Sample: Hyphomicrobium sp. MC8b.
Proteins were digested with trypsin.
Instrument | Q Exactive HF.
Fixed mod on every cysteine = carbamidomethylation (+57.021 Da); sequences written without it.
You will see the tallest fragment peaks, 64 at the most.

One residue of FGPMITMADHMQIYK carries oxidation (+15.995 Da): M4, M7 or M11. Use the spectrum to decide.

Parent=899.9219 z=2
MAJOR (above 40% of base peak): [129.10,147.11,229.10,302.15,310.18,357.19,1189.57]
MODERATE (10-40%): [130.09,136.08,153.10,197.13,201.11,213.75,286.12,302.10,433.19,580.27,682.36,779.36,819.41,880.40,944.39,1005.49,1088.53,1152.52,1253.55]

It is on M7, making the peptide FGPMITM[Oxidation]ADHMQIYK. b4 at 433.19, y9 at 1152.52 and y10 at 1253.55 can be explained by M7 but not by M4. For y5 at 682.36, y6 at 819.41 and y8 at 1005.49, M7 gives a match and placement on M11 gives none.

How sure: 99%
Explained peaks: y1-H2O (129.10); y1-NH3 (130.09); immonium Y (136.08); y1 (147.11); internal PM-CO (201.11); internal PM (229.10); internal GPM (286.12); b3 (302.15); y2 (310.18); b4 (433.19); y5 (682.36); y6 (819.41); y8 (1005.49); y9 (1152.52); y10-CH4SO (1189.57); y10 (1253.55)